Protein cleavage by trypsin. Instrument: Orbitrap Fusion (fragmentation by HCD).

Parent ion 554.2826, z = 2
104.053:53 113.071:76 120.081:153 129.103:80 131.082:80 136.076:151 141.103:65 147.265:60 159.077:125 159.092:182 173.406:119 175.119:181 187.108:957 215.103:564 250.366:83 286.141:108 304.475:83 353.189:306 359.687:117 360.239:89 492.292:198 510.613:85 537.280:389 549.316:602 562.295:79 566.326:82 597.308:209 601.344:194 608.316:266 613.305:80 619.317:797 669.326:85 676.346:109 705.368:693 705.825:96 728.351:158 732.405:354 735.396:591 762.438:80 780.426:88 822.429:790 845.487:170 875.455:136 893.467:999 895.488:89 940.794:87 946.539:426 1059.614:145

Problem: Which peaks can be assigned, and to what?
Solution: 175.119 y1; 492.292 y4; 549.316 y5; 735.396 y6; 822.429 y7; 893.467 y8; 215.103 b2; 286.141 b3; 359.687 y6-NH3(2+); 875.455 y8-H2O; 187.108 a2; 131.082 int(AS-CO); 159.077 int(AS); 120.081 imm F; 159.092 imm W

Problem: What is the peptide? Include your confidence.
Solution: DVASWGFLGR
Confidence: almost certain, 99%